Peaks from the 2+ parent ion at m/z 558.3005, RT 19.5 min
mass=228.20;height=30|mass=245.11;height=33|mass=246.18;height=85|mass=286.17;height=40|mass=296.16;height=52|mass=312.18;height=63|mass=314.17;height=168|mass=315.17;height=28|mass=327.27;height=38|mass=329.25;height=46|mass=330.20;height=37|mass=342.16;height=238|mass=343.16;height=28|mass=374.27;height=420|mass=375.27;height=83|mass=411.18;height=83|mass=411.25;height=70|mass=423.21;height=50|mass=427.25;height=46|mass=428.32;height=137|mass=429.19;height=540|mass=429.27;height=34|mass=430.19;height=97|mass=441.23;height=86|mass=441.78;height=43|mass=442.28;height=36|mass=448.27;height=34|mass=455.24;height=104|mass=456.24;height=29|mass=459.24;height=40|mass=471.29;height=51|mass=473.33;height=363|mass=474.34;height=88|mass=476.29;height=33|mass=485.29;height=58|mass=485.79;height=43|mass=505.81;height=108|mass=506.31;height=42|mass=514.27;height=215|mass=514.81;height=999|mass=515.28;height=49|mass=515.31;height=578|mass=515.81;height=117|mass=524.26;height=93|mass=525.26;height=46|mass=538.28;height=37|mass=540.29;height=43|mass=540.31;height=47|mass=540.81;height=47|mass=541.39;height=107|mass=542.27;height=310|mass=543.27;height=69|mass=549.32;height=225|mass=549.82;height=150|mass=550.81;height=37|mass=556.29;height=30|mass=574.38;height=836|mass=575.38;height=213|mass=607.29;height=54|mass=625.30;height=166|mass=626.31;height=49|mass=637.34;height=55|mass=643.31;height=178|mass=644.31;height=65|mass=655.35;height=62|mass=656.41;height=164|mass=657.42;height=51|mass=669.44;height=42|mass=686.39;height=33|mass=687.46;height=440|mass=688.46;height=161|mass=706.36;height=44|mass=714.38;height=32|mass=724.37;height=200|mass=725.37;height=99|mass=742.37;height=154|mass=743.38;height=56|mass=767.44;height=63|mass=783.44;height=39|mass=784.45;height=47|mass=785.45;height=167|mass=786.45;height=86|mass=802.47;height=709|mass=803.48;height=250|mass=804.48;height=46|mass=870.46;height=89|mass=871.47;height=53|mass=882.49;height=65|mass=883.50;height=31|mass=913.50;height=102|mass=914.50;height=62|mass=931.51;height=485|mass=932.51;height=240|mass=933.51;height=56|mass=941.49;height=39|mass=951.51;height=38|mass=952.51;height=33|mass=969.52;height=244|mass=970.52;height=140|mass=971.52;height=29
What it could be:
- SPEDLTVKVQ (prob. 0.99)
PTMs: none
Molecular formula: C48H82N12O18
Theoretical neutral mass: 1114.5870 Da
Precursor mass error: -0.5 ppm
Intensity explained: 71%
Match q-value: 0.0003
From protein: Alpha-crystallin A chain (CRYAA, P02489)
Protein positions: 81-90
Measured neutral mass: 1114.586 Da
Cleavage: one end was not made by the enzyme
Residues whose order the peaks leave open: none
Labelled peaks: 246.18 y2, 286.17 a3, 296.16 b3-H2O, 314.17 b3, 374.27 y3, 375.27 y3 isotope, 411.18 b4-H2O, 429.19 b4, 455.24 y4-H2O, 473.33 y4, 474.34 y4 isotope, 514.27 a5, 514.81 y9 2+, 524.26 b5-H2O, 542.27 b5, 543.27 b5 isotope, 549.32 p-H2O 2+, 574.38 y5, 575.38 y5 isotope, 625.30 b6-H2O, 626.31 b6-H2O isotope, 643.31 b6, 644.31 b6 isotope, 669.44 y6-H2O, 687.46 y6, 688.46 y6 isotope, 724.37 b7-H2O, 725.37 b7-H2O isotope, 742.37 b7, 743.38 b7 isotope, 784.45 y7-H2O, 785.45 y7-NH3, 786.45 y7-NH3 isotope, 802.47 y7, 803.48 y7 isotope, 870.46 b8, 871.47 b8 isotope, 913.50 y8-H2O, 931.51 y8, 932.51 y8 isotope, 951.51 b9-H2O, 969.52 b9, 970.52 b9 isotope

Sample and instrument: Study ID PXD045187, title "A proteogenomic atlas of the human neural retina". The sample was obtained from Homo sapiens. The sample: material: neural retina; clinical group: healthy (no visual impairment). The enzyme used for digestion was chymotrypsin. The instrument in this experiment was timsTOF Pro 2. Fragment tolerance: 0.5 m/z.